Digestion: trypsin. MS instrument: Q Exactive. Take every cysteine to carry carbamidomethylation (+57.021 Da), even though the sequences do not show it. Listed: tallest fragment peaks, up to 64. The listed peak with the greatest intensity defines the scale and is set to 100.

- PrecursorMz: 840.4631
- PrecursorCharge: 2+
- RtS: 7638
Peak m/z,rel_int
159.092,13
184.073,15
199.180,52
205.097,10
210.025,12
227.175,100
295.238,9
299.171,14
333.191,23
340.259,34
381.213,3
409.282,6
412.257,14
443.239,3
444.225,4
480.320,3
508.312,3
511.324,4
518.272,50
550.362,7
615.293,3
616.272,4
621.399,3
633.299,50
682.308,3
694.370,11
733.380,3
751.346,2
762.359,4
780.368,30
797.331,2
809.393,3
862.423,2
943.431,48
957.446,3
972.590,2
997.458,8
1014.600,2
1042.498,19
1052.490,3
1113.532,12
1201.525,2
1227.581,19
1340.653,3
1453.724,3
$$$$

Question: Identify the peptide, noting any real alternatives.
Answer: LLLLNAVYFN[Deamidated]GQWK [confident]

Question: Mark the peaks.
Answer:
ion	m/z
b2	227.175
a2	199.180
y4	518.272
y5	633.299
y7	943.431
b3	340.259
y6	780.368
y2	333.191
y8	1042.498
y10	1227.581
LLNA internal	412.257
LNA internal	299.171
immonium W	159.092
y9	1113.532
b5-NH3	550.362
y3-NH3	444.225
y5-NH3	616.272
b6-NH3	621.399
y11	1340.653
y3-H2O	443.239

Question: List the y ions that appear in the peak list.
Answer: y2, y4, y5, y6, y7, y8, y9, y10 and y11.